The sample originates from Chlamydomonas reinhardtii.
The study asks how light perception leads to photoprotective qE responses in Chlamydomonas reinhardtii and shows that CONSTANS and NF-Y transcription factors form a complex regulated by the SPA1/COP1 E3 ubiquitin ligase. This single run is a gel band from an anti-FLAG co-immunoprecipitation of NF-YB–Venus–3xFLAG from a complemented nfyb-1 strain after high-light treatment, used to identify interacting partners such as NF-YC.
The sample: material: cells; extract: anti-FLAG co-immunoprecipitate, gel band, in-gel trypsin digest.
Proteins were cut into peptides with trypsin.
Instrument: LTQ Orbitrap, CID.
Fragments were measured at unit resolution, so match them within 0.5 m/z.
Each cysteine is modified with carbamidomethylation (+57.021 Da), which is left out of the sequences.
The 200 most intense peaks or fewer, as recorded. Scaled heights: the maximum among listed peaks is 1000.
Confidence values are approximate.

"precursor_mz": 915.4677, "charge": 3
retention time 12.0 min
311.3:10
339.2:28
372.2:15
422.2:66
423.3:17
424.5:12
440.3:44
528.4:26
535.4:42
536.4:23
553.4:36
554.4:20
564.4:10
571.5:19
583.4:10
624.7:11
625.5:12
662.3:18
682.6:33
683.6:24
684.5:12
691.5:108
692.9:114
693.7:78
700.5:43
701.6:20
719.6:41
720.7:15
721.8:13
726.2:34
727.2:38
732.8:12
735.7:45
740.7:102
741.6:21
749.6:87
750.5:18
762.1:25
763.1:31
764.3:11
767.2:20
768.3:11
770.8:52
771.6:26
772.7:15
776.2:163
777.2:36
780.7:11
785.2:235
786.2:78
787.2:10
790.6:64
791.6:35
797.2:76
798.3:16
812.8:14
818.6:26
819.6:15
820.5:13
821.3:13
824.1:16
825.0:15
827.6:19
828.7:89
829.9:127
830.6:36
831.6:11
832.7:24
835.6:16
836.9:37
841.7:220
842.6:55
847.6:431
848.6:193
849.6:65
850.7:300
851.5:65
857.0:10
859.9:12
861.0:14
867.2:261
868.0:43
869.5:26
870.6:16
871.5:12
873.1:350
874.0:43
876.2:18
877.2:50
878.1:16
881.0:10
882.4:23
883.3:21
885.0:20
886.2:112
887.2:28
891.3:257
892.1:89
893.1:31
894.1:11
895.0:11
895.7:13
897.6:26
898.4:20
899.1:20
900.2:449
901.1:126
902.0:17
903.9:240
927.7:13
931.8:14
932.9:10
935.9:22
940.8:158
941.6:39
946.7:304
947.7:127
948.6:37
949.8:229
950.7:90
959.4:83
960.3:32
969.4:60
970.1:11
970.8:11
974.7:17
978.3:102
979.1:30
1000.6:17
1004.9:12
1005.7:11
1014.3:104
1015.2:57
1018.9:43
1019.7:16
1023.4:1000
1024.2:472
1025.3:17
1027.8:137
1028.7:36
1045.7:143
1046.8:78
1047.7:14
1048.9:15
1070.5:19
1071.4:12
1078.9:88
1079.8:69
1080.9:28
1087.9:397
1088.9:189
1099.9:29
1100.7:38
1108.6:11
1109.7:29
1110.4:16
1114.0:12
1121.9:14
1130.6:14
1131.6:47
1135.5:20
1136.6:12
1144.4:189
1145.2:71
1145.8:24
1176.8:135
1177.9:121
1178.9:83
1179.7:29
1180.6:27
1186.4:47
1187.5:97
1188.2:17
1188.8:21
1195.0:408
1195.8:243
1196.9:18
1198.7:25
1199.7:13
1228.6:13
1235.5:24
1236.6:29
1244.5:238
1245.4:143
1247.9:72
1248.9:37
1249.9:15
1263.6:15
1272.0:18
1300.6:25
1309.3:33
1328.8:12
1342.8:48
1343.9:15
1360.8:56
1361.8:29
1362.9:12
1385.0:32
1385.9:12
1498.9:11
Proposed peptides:
#1 EQVTLEPYERDHAMVVGVYRPAGK	99%
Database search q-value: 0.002
Organism: Chlamydomonas reinhardtii
Neutral mass: 2743.381 Da
Order taken from the database: E1-Q2, P7-E9, R10-D11, P21-K24
Fragment ions:
  440.3 b4-H2O
  528.4 y5
  691.5 y6
  692.9 y13 2+
  700.5 b6
  701.6 b6 13C
  740.7 b12-H2O 2+
  749.6 b12 2+
  776.2 b13-H2O 2+
  785.2 b13 2+
  790.6 y7
  791.6 y7 13C
  828.7 y15 2+
  829.9 y22 3+
  841.7 b14-H2O 2+
  847.6 y8
  848.6 y8 13C
  850.7 b14 2+
  867.2 b23 3+ or y23-NH3 3+
  891.3 b15-H2O 2+
  900.2 b15 2+
  940.8 b16-H2O 2+
  946.7 y9
  947.7 y9 13C
  949.8 b16 2+
  978.3 b17 2+
  1014.3 y18-H2O 2+
  1023.4 y18 2+
  1027.8 b18 2+
  1045.7 y10
  1046.8 y10 13C
  1087.9 y19 2+
  1144.4 y20 2+
  1176.8 y11
  1177.9 y11 13C
  1187.5 b20 2+
  1195.0 y21 2+
  1244.5 y22 2+
  1247.9 y12
  1248.9 y12 13C
  1360.8 b11
  1361.8 b11 13C
  1385.0 y13
  1385.9 y13 13C